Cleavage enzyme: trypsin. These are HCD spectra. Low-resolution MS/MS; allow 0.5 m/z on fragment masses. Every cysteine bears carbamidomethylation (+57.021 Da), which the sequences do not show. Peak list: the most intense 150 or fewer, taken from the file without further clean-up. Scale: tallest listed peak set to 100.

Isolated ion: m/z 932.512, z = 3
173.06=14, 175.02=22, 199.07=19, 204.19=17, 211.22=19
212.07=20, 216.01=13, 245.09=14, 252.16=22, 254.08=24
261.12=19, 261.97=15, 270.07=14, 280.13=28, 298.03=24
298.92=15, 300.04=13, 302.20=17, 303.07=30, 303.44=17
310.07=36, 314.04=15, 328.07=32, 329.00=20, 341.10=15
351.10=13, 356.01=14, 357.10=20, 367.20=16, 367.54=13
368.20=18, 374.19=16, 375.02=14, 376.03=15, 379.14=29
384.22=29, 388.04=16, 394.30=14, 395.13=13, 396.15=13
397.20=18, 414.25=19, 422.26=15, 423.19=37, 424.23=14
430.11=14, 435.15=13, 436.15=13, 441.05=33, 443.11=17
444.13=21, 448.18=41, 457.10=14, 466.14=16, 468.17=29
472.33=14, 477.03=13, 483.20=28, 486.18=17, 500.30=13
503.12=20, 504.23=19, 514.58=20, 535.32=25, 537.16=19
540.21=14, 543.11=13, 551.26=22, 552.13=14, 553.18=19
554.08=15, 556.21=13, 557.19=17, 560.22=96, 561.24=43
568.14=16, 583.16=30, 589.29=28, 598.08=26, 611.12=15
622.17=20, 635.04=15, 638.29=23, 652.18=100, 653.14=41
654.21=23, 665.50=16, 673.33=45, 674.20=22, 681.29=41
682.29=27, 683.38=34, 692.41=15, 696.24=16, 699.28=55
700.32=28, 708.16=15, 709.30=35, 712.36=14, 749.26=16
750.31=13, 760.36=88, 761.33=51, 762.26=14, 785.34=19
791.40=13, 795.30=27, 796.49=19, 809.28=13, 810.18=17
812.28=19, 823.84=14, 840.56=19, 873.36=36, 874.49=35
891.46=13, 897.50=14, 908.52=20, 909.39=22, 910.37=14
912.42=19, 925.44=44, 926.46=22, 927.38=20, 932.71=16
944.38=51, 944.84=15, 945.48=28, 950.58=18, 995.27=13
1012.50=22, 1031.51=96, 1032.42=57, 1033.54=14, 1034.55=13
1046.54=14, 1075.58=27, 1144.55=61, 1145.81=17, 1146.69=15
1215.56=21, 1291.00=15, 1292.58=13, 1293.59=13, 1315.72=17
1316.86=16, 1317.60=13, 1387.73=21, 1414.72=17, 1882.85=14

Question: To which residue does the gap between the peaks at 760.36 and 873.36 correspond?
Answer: A residue mass of 113.08, that of leucine or isoleucine (L/I), matches the observed gap of 113.00.

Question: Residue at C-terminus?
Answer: It is arginine (R).

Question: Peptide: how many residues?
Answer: The peptide is 28 residues long.

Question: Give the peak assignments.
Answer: 175.02: y1, 303.07: y2, 314.04: b3, 468.17: b5-H2O, 486.18: b5, 503.12: y4, 560.22: y5, 561.24: y5 M+1, 583.16: b6-NH3, 673.33: y6, 674.20: y6 M+1, 681.29: b7-H2O, 699.28: b7, 700.32: b7 M+1, 760.36: y7, 761.33: y7 M+1, 795.30: b8-NH3, 812.28: b8, 873.36: y8, 897.50: a9, 925.44: b9, 926.46: b9 M+1, 944.38: y9, 1012.50: b10, 1031.51: y10, 1032.42: y10 M+1, 1144.55: y11, 1215.56: y12, 1292.58: b13-NH3, 1293.59: b13-NH3 M+1, 1387.73: y14

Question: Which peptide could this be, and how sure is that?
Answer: ESPTANVLLSPLSVATALSALSLGAEQR
Chance of being right: 0.99
Other possibilities: none